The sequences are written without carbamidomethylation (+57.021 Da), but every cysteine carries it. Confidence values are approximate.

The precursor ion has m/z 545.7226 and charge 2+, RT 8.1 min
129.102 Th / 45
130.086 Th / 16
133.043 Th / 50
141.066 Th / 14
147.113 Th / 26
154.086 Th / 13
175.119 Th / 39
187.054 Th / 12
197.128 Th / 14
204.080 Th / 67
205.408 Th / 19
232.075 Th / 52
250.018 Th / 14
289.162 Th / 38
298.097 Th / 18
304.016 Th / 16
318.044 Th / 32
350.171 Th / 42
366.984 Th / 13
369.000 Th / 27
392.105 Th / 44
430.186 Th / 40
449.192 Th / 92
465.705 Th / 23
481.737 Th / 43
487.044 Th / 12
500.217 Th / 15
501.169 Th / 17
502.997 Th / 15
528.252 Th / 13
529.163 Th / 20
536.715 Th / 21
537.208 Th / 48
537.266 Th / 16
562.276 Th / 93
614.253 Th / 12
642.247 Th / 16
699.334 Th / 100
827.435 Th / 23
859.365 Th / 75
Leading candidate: CACHLCGGR 99%
PTMs: only the fixed ones
Calculated mass: 1089.4266 Da
Mass error: +3.7 ppm
Intensity explained: 69%
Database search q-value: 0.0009
Source protein: E3 ubiquitin-protein ligase UHRF1 (UHRF1, Q96T88)
Residues: 316-324
Organism: Homo sapiens
Neutral mass: 1089.431 Da
Residues the ladder does not order: none
Fragment annotation:
y1: 175.119
y3: 289.162
y4: 449.192
y5: 562.276
y6: 699.334
y6^2+: 350.171
y7: 859.365
y7^2+: 430.186
y8^2+: 465.705
b2: 232.075
b3: 392.105
b4: 529.163
b5: 642.247
a1: 133.043
a2: 204.080
a4: 501.169
a5: 614.253
precursor-H2O^2+: 536.715
precursor-NH3^2+: 537.208
CH internal: 298.097

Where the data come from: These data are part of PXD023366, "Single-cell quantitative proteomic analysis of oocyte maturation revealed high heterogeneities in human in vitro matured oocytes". Species: Homo sapiens. Proteolysis: trypsin. The fragmentation method was HCD, and the measurements were made on Q Exactive HF.